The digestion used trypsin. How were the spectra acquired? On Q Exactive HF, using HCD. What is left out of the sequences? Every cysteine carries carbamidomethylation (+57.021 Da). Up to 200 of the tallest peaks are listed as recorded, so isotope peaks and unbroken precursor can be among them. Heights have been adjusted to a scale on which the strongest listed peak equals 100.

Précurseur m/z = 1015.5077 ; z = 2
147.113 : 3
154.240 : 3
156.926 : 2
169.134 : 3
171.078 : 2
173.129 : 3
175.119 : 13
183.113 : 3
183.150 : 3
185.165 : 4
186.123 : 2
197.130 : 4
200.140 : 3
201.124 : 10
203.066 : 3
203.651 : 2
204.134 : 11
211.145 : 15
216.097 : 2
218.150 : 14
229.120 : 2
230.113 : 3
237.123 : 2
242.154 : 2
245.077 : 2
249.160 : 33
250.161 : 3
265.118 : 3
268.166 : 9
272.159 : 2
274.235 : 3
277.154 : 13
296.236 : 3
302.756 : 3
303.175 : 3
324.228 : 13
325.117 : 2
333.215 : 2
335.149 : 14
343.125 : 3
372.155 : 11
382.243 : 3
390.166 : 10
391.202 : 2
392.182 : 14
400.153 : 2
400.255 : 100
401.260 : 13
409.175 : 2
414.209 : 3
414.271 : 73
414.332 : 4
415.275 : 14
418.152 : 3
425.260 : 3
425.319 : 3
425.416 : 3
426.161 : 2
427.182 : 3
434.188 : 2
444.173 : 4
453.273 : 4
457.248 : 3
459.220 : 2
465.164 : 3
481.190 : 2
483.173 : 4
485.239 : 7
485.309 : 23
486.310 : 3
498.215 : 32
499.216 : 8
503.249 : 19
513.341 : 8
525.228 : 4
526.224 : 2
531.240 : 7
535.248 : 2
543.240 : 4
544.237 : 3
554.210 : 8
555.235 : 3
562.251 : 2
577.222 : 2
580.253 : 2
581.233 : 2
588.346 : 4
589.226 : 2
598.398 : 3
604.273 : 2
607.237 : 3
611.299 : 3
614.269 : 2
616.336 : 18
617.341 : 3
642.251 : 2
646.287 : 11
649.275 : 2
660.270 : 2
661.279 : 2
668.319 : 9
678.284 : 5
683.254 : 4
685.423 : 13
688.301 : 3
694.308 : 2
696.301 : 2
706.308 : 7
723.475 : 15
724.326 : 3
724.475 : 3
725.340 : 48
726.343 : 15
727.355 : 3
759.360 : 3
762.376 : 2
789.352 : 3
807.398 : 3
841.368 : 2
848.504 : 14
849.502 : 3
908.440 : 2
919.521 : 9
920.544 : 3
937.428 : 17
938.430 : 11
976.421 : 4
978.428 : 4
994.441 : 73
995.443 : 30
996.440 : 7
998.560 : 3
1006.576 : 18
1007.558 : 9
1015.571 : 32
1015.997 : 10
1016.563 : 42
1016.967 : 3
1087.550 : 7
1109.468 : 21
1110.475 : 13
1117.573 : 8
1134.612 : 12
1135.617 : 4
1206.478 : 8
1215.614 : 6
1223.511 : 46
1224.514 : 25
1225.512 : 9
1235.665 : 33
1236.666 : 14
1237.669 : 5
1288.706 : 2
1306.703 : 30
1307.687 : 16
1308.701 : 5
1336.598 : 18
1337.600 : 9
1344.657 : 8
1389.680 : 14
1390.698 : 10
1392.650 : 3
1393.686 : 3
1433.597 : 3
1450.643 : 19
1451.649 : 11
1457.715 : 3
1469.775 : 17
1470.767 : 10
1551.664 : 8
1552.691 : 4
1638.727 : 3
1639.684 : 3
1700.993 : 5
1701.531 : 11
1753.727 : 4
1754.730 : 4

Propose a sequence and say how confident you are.
VTSDGTYATQSAYSLAPVAK
Posterior probability: 99%

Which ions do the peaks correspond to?
414.27  y4
1235.67  y12
1306.70  y13
485.31  y5
1006.58  y10
1469.78  y14
848.50  y8
218.15  y2
1236.67  y12+i
415.28  y4+i
685.42  y7
1134.61  y11
201.12  b2
1470.77  y14+i
919.52  y9
268.17  internal APV
1117.57  y11-NH3
706.31  b7-H2O
1237.67  y12+2i
543.24  b6-H2O
1135.62  y11+i
598.40  y6
147.11  y1
173.13  a2
849.50  y8+i
724.33  b7
183.11  b2-H2O
200.14  y2-H2O
486.31  y5+i
1288.71  y13-H2O
272.16  internal SLA
409.18  internal SAYS

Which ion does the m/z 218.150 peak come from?
At m/z 218.150: y2, corresponding to the last 2 residues (AK), charge 1+.

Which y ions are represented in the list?
y1, y2, y4, y5, y6, y7, y8, y9, y10, y11, y12, y13 and y14.